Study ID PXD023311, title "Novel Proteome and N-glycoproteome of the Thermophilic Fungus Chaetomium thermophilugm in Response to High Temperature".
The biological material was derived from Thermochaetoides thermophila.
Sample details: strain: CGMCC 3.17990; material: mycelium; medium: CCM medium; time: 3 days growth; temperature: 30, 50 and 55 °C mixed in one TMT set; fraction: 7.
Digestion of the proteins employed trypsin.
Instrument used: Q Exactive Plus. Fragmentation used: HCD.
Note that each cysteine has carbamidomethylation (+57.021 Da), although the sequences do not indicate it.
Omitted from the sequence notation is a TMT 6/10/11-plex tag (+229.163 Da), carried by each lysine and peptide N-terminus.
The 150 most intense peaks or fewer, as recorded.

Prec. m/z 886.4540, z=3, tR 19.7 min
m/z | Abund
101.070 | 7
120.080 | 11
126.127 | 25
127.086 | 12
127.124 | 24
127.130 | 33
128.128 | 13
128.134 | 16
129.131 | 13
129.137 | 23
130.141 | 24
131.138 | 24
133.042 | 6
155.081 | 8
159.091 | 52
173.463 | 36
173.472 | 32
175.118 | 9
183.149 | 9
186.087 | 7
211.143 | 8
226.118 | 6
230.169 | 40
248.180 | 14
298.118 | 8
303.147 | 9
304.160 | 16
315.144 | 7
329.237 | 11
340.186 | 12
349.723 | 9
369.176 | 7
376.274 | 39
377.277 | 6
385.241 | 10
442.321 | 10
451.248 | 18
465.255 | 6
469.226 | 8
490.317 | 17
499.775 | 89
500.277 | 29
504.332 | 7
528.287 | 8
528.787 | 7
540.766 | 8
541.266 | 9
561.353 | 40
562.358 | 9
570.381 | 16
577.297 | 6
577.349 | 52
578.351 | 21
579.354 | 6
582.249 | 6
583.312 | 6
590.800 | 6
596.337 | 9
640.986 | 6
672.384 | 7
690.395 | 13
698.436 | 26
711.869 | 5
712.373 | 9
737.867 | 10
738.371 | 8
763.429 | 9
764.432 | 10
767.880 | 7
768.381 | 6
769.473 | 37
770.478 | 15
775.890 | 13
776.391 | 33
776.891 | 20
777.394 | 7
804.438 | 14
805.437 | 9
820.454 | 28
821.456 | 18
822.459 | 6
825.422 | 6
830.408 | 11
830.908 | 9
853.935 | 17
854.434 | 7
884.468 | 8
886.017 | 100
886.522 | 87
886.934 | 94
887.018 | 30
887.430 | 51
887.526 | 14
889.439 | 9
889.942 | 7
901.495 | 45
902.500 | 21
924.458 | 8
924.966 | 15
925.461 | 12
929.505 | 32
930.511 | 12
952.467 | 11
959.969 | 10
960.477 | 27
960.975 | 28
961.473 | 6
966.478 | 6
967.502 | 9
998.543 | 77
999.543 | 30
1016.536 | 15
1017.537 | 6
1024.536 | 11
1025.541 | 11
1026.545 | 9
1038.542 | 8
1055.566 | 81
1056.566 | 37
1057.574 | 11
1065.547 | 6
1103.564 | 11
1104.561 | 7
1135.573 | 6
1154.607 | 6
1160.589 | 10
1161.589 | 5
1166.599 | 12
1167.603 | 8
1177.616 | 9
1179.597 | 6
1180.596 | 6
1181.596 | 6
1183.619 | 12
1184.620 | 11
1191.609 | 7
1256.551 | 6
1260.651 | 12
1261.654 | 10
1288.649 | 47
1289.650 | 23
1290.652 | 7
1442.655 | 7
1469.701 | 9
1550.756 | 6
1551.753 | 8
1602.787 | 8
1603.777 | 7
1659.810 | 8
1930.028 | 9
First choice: VLQQACSSGQWQGPPNEGQK (high, 99%)
Modified residues: only the fixed ones
Formula: C108[13C]8H183N31[15N]2O36S
Monoisotopic mass: 2656.3433 Da
Backbone bonds with an ion: 19 of 19
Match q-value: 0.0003
Protein match: lytic cellulose monooxygenase (C4-dehydrogenating) (CTHT_0031380, G0S4L0)
Protein's organism: Chaetomium thermophilum
Fragment matches: 101.070 = Imm-Q, 126.127 = reporter ion, 127.086 = int GP-28, 127.124 = reporter ion, 127.130 = reporter ion, 128.128 = reporter ion, 128.134 = reporter ion, 129.131 = reporter ion, 129.137 = reporter ion, 130.141 = reporter ion, 131.138 = reporter ion, 133.042 = Imm-C(cam), 155.081 = int GP, 159.091 = Imm-W, 186.087 = int GQ, 230.169 = whole tag, 315.144 = int QW, 329.237 = b1, 376.274 = y1, 377.277 = y1 13C, 442.321 = b2, 451.248 = y6^2, 499.775 = y7^2, 500.277 = y7^2 13C, 504.332 = y2, 528.287 = y8^2, 528.787 = y8^2 13C, 561.353 = y3, 562.358 = y3 13C, 570.381 = b3, 583.312 = y9-18^2, 672.384 = y4-18, 690.395 = y4, 698.436 = b4, 769.473 = b5, 770.478 = b5 13C, 804.438 = y5, 805.437 = y5 13C, 884.468 = y6-17, 901.495 = y6, 902.500 = y6 13C, 929.505 = b6, 930.511 = b6 13C, 998.543 = y7, 999.543 = y7 13C, 1016.536 = b7, 1017.537 = b7 13C, 1038.542 = y8-17, 1055.566 = y8, 1056.566 = y8 13C, 1057.574 = y8 13C2, 1103.564 = b8, 1104.561 = b8 13C, 1160.589 = b9, 1161.589 = b9 13C, 1166.599 = y9-17, 1167.603 = y9-17 13C, 1183.619 = y9, 1184.620 = y9 13C, 1260.651 = a10, 1261.654 = a10 13C, 1288.649 = b10, 1289.650 = b10 13C, 1290.652 = b10 13C2, 1602.787 = b12, 1603.777 = b12 13C, 1659.810 = b13